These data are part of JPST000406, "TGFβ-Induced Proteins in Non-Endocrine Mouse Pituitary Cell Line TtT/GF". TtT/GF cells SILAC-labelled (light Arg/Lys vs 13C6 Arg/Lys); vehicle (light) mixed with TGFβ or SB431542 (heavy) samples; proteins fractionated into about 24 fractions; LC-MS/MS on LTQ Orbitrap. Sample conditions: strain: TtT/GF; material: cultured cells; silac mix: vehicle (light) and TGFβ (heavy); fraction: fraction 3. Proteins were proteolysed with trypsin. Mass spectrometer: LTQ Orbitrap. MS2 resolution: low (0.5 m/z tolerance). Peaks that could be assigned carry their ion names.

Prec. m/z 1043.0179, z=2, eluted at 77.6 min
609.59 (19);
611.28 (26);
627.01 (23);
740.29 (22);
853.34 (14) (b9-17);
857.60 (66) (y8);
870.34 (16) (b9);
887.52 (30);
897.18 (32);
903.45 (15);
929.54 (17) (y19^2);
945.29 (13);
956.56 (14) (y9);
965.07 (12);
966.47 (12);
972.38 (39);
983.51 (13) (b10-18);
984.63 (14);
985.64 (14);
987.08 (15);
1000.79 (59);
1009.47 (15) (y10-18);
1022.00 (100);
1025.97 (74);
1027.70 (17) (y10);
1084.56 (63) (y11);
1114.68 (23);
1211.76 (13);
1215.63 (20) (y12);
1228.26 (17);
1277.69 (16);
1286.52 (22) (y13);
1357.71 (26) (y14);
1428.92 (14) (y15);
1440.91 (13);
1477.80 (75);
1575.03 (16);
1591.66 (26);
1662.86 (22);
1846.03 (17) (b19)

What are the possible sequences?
{"NINADEAAAMGAVYQAAALSK[Label:13C(6)]": 0.99}

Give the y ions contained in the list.
y8, y9, y10, y11, y12, y13, y14, y15 and y19.